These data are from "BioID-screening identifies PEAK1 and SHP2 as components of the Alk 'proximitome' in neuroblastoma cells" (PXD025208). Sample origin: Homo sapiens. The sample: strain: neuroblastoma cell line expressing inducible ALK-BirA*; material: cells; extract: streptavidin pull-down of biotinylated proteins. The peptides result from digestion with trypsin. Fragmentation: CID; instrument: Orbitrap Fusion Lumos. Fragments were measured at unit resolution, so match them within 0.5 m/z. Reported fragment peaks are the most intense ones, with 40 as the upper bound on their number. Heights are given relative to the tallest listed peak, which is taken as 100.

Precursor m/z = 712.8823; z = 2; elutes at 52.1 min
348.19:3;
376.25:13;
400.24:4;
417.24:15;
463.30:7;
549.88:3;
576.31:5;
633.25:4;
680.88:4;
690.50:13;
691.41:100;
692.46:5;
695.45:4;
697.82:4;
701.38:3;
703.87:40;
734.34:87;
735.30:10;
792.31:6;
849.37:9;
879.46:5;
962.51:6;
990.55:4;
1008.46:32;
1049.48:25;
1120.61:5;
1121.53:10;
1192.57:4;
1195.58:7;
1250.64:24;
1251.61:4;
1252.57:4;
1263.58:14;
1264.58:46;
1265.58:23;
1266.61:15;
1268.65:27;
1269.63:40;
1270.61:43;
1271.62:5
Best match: [+304.2071]-ASLDTSELER
Chance of being right: 99%
PTMs: a TMTpro tag on the N-terminus | Precursor mass error: +1.5 ppm | Intensity explained: 61% | Cleavages seen: 9 of 9 | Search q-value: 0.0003 | Protein: Triple functional domain protein (TRIO, O75962) | Location: 2121-2130 | Organism: Homo sapiens | Measured neutral mass: 1423.750 Da
Assignments:
ion	m/z
b4	691.41
y6	734.34
p-H2O++	703.87
b7	1008.46
y9	1049.48
b9	1250.64
y3	417.24
b1	376.25
y6 isotope	735.30
b8	1121.53
y7	849.37
b2	463.30
b5	792.31
y8	962.51
b6	879.46
b4 isotope	692.46
b3	576.31
b9 isotope	1251.61
y3-NH3	400.24
y5	633.25
b7-H2O	990.55
a1	348.19